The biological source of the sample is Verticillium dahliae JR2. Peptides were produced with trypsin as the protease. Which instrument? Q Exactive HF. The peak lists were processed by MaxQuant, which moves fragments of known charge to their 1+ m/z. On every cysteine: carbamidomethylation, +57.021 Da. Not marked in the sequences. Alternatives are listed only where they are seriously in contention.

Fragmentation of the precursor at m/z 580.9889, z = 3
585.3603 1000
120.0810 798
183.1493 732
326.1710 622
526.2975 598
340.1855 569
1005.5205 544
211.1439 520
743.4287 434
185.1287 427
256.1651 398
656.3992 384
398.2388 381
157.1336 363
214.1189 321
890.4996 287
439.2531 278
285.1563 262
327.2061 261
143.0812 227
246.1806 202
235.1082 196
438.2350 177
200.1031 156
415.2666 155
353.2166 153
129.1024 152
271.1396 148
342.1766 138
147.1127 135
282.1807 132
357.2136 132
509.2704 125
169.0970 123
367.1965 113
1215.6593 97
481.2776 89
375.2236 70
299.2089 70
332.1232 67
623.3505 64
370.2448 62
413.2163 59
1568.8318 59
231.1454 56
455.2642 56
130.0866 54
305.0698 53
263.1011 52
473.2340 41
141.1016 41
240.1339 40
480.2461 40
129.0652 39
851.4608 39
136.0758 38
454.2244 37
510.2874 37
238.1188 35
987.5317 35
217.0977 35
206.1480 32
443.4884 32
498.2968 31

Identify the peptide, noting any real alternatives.
LAAAAQPLDFSAPLEVK
Assignment confidence: very high
Alternative assignments: -

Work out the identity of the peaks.
585.36: y5+; 120.08: immonium F; 183.15: PL-CO internal; 326.17: PLD internal; 526.30: b6+; 340.19: PLE internal; 1005.52: y9+; 211.14: PL internal; 743.43: y7+; 185.13: b2+; 256.17: b3+; 656.40: y6+; 398.24: b5+; 157.13: a2+; 214.12: AAA internal; 890.50: y8+; 439.25: PLEV internal; 285.16: AAAA internal; 327.21: b4+; 143.08: AA internal; 246.18: y2+; 235.11: FS internal; 200.10: AQ internal; 129.10: y1-H2O+; 271.14: AAQ internal; 342.18: AAAQ internal; 147.11: y1+; 282.18: APL internal; 357.21: y3-H2O+; 509.27: b6-NH3+; 169.10: AP internal; 1215.66: y11+; 375.22: y3+; 299.21: a4+; 623.35: b7+; 370.24: a5+; 130.09: y1-NH3+; 263.10: DF internal; 141.10: AP-CO internal; 851.46: b9+; 217.10: FS-H2O internal

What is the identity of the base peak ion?
That's y5+ at m/z 585.3603, in other words the last 5 residues (PLEVK), charge 1+.

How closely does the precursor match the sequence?
That is an error of -0.5 ppm, since the calculated m/z is 580.9892.